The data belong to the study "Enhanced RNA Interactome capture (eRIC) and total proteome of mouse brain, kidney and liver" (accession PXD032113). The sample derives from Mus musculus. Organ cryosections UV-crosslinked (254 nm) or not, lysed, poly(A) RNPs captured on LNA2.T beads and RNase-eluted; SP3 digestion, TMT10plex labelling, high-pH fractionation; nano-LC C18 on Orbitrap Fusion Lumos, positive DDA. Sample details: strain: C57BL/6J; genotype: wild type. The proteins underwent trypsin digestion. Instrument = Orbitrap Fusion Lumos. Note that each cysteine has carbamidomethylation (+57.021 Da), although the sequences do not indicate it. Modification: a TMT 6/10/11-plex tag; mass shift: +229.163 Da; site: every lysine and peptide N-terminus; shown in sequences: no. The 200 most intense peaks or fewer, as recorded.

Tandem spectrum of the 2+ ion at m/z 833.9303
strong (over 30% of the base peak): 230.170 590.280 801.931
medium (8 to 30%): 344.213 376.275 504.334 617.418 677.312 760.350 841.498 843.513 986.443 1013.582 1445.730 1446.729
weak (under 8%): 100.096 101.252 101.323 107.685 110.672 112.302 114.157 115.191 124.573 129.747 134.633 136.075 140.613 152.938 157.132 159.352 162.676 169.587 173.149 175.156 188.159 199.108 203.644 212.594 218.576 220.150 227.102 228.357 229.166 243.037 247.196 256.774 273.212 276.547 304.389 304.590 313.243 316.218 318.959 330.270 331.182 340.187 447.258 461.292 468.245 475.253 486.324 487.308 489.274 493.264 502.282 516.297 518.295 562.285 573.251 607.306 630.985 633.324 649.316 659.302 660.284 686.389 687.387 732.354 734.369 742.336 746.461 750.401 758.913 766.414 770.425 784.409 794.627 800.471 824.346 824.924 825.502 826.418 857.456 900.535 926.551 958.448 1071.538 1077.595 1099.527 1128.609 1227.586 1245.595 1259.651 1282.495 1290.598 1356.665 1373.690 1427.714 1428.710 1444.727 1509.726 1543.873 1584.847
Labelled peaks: 376.275 y1, 504.334 y2, 617.418 y3, 746.461 y4, 843.513 y5, 344.213 b1, 475.253 b2, 590.280 b3, 677.312 b4, 824.346 b5, 486.324 y2-H2O, 487.308 y2-NH3, 825.502 y5-H2O, 926.551 y6-CH4SO, 1013.582 y7-CH4SO, 1128.609 y8-CH4SO, 1259.651 y9-CH4SO, 573.251 b3-NH3, 659.302 b4-H2O, 660.284 b4-NH3, 760.350 b5-CH4SO, 986.443 b7-CH4SO, 1099.527 b8-CH4SO, 1227.586 b9-CH4SO, 316.218 a1, 447.258 a2, 562.285 a3, 649.316 a4, 801.931 p-CH4SO^2, 824.924 p-H2O^2, 340.187 int PEL, 468.245 int PELQ, 230.170 cleaved tag
Matches:
- NMDSM(ox)PELQK	high
Modifications: oxidation on M5; Elemental formula: C64[13C]8H121N15[15N]2O23S2; Calculated mass: 1665.8472 Da; Error: -0.7 ppm; Explained intensity: 71%